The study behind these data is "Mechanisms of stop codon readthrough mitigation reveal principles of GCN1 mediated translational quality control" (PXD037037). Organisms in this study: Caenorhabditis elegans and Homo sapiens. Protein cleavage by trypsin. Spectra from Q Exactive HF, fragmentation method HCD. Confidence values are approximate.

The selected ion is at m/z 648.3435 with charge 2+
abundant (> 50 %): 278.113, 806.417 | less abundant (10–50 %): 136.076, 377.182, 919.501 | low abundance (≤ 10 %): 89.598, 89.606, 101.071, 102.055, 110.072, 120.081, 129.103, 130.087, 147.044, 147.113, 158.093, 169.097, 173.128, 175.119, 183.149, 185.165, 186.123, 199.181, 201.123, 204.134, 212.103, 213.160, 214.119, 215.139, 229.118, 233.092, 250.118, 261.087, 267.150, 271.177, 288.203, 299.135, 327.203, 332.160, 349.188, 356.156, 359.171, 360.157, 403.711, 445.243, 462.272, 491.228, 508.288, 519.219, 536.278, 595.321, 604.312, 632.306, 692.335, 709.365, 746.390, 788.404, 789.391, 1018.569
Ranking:
  YNVIPNSGYLR 0.99
Formula: C59H90N16O17
Theoretical neutral mass: 1294.6670 Da
Matched intensity: 84%
Peak labels: 136.076 [imm(Y)], 158.093 [y(1)-NH3], 175.119 [y(1)], 185.165 [internal-VI-CO], 186.123 [internal-NV-CO], 212.103 [internal-PN], 213.160 [internal-VI], 214.119 [internal-NV], 250.118 [a(2)], 261.087 [b(2)-NH3], 271.177 [y(2)-NH3], 278.113 [b(2)], 288.203 [y(2)], 299.135 [internal-PNS], 327.203 [internal-NVI], 349.188 [a(3)], 356.156 [internal-PNSG], 359.171 [b(3)-H2O], 360.157 [b(3)-NH3], 377.182 [b(3)], 403.711 [y(7)^2], 508.288 [y(4)], 519.219 [internal-PNSGY], 595.321 [y(5)], 632.306 [internal-PNSGYL], 692.335 [y(6)-NH3], 709.365 [y(6)], 789.391 [y(7)-NH3], 806.417 [y(7)], 919.501 [y(8)], 1018.569 [y(9)]